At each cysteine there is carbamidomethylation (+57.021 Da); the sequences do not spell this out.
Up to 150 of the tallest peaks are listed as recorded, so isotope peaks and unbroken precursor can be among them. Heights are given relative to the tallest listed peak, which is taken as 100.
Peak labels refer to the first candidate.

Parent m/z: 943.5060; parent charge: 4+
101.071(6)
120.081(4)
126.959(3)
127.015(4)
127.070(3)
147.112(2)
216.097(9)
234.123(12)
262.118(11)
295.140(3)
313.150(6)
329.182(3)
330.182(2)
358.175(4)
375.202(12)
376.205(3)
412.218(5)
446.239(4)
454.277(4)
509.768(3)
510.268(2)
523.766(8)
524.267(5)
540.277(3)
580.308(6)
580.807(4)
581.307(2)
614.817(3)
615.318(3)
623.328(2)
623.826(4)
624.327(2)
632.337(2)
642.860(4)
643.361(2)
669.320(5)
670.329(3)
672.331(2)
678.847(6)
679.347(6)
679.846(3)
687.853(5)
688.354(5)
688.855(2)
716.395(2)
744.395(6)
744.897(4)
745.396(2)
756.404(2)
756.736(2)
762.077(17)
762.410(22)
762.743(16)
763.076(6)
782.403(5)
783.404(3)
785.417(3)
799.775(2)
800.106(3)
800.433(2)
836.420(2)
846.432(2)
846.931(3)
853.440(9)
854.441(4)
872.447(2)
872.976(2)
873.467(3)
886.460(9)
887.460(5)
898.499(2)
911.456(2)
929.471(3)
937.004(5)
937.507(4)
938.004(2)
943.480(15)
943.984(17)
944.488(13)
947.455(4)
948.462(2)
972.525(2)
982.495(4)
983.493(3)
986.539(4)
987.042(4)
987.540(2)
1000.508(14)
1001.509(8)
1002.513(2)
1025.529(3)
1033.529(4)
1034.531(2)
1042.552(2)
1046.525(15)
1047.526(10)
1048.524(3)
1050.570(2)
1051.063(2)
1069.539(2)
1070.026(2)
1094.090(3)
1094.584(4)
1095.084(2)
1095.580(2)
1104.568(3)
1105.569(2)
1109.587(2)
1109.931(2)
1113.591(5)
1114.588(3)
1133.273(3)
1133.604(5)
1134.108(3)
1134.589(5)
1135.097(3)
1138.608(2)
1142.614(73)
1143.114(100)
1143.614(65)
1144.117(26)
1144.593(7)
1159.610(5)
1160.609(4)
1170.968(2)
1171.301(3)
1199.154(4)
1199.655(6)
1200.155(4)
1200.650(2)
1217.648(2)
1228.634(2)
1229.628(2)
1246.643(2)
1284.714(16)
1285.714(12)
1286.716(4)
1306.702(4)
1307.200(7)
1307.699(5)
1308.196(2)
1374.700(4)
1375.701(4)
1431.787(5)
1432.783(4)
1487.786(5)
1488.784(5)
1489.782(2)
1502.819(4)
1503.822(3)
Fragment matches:
ion	m/z
y1	147.112
y12	1284.714
y12 2+	642.860
y13	1431.787
y13 2+	716.395
y14	1502.819
y16 2+	872.976
y17 2+	937.004
y18 2+	986.539
y19 2+	1050.570
y20 2+	1094.090
y21 2+	1142.614
y21 3+	762.077
y22 2+	1199.154
y22 3+	799.775
y24 2+	1306.702
b2	262.118
b3	375.202
b4	446.239
b9	947.455
b10	1046.525
b10 2+	523.766
b11	1159.610
b11 2+	580.308
b12	1246.643
b12 2+	623.826
b13	1374.700
b13 2+	687.853
b14	1487.786
b14 2+	744.395
b3-NH3	358.175
b12-H2O	1228.634
b12-H2O 2+	614.817
b13-H2O 2+	678.847
b20-H2O 2+	1069.539
a2	234.123
int SQ	216.097
int PSQ-H2O	295.140
int PSQ	313.150
int ISQ	329.182
int PSQV	412.218
int PSQVQ	540.277
int PSQVQE	669.320
Q immonium	101.071
F immonium	120.081
b3 13C	376.205
b10 2+ 13C	524.267
b11 2+ 13C	580.807
b11 2+ 13C2	581.307
b12-H2O 2+ 13C	615.318
b12 2+ 13C	624.327
y12 2+ 13C	643.361
int PSQVQE 13C	670.329
b13-H2O 2+ 13C	679.347
b13-H2O 2+ 13C2	679.846
b13 2+ 13C	688.354
b13 2+ 13C2	688.855
b14 2+ 13C	744.897
b14 2+ 13C2	745.396
y21 3+ 13C	762.410
y21 3+ 13C2	762.743
y21 3+ 13C3	763.076
y22 3+ 13C	800.106
y22 3+ 13C2	800.433
y17 2+ 13C	937.507
y17 2+ 13C2	938.004
b9 13C	948.462
y18 2+ 13C	987.042
y18 2+ 13C2	987.540
b10 13C	1047.526
b10 13C2	1048.524
y19 2+ 13C	1051.063
y20 2+ 13C	1094.584
y20 2+ 13C2	1095.084
y20 2+ 13C3	1095.580
y21 2+ 13C	1143.114
y21 2+ 13C2	1143.614
y21 2+ 13C3	1144.117
b11 13C	1160.609
y22 2+ 13C	1199.655
y22 2+ 13C2	1200.155
y22 2+ 13C3	1200.650
b12-H2O 13C	1229.628
y12 13C	1285.714
y12 13C2	1286.716
y24 2+ 13C	1307.200
y24 2+ 13C2	1307.699
y24 2+ 13C3	1308.196
b13 13C	1375.701
y13 13C	1432.783
b14 13C	1488.784
b14 13C2	1489.782
y14 13C	1503.822
Top candidate: NFLAGSKDNVISQIPSQVQELAFPGSAKDIENLIK
Estimated probability: 0.99
Chemical formula: C168H272N44O54 | Backbone bonds with an ion: 18 of 34 | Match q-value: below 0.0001 | Stretches of unproven order: N1-F2, G5-N9, E20-L21, P24-I34

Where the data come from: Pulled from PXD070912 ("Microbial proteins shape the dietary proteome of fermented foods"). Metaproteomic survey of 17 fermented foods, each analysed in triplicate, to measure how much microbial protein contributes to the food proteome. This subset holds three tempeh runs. Sample conditions: material: tempeh; extract: SDS lysate, S-Trap tryptic peptides. enzyme=trypsin. MS/MS on Orbitrap Exploris 480, fragmentation by HCD.